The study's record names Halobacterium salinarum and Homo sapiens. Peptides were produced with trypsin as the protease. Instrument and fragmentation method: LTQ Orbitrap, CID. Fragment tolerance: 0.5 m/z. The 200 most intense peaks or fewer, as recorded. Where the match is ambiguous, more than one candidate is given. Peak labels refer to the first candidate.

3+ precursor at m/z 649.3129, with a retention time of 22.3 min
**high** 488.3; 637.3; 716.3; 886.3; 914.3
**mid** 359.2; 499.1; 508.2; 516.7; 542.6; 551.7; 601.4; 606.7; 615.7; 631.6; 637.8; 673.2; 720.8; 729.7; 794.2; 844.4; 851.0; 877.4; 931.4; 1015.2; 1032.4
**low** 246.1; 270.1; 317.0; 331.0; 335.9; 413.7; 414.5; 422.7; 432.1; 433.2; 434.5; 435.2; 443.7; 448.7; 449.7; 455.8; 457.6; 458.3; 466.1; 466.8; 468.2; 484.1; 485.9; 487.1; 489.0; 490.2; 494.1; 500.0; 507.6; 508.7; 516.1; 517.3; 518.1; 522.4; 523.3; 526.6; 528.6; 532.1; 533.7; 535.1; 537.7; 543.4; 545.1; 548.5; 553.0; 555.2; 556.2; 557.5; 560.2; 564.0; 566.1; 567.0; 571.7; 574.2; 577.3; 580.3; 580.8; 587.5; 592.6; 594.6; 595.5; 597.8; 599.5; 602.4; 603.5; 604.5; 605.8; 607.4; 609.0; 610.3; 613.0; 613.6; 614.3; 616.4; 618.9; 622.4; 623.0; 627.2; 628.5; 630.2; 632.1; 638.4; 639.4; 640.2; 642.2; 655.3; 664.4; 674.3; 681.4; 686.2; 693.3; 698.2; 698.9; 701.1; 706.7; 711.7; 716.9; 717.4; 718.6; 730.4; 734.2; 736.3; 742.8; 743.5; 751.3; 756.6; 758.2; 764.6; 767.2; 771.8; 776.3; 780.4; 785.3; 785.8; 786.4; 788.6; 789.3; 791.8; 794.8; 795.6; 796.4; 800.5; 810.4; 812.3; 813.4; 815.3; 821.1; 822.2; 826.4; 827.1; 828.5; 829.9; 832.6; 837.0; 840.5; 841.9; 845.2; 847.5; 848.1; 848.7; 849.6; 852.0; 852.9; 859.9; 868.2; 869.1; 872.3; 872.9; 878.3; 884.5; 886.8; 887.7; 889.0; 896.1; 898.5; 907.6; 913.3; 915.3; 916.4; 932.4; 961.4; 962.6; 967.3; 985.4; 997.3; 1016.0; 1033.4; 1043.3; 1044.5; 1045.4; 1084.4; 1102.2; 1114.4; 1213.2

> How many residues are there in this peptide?
Its length is 18 residues.

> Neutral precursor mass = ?
1944.917 Da, i.e. (m/z − 1.00728) × 3.

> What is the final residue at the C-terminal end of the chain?
R, arginine.

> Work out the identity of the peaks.
246.1 y2 +AR, 359.2 y3 +L, 488.3 y4 +E, 601.4 y5 +I, 716.3 y6 +D, 844.4 y7 +Q, 931.4 y8 +S, 466.1 y8++, 1032.4 y9 +T, 516.7 y9++, 630.2 b5, 758.2 b7 +AG, 815.3 b8 +G, 914.3 b9 +V, 457.6 b9++, 1015.2 b10 +T, 551.7 b11++ +S, 615.7 b12++ +Q, 673.2 b13++ +D, 729.7 b14++ +I, 794.2 b15++ +E, 851.0 b16++ +L, 886.3 b17++ +A, 448.7 b9-H2O++, 499.1 b10-H2O++, 542.6 b11-H2O++, 606.7 b12-H2O++, 664.4 b13-H2O++, 720.8 b14-H2O++, 785.3 b15-H2O++, 841.9 b16-H2O++, 877.4 b17-H2O++, 602.4 y5 isotope, 915.3 b9 isotope, 932.4 y8 isotope, 1033.4 y9 isotope

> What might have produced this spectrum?
FTDHEAGGVTSQDIELAR
Confidence in the match: confident
Alternatives: -

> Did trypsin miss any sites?
None were missed.

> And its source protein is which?
Putative pterin-4-alpha-carbinolamine dehydratase (VNG_1773G, Q9HP73, Halobacterium salinarum), residues 68 to 85.

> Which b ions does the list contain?
b5, b7, b8, b9, b10, b11, b12, b13, b14, b15, b16 and b17.